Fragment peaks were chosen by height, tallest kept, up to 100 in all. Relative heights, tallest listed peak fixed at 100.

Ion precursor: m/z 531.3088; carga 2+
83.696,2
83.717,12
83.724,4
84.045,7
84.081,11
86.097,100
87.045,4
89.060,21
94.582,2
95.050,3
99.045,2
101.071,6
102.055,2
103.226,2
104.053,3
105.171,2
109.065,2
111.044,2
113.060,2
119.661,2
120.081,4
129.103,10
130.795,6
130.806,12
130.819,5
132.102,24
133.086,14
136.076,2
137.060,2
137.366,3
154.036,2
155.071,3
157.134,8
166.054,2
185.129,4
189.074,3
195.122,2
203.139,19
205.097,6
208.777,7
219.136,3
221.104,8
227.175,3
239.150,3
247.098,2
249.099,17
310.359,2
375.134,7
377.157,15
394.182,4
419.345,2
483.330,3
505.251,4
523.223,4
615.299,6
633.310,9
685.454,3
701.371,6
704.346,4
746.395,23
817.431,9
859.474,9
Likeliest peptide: (pyro)-QHQKQLLAL (confidence 65%); alternatively (pyro)-QHQKQLIAL (confidence 35%)
Peak assignments, assuming the first: 84.045: a1, 84.081: Imm-K-NH3, 86.097: Imm-L/I, 101.071: Imm-Q, 132.102: y1, 185.129: y2-H2O, 203.139: y2, 221.104: a2, 227.175: int. LL, 249.099: b2, 377.157: b3, 483.330: int. KQLL, 505.251: b4, 615.299: b5-H2O, 633.310: b5, 685.454: y6, 746.395: b6, 859.474: b7

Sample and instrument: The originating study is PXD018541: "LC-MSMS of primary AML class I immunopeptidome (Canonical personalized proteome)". The sample originates from Homo sapiens. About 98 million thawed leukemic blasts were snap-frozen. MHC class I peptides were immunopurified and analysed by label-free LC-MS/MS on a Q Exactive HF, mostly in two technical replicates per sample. The sample: material: leukemic blasts; clinical group: acute myeloid leukemia; extract: MHC class I peptides. No protease step here; the peptides were measured undigested. Data acquired on Q Exactive HF.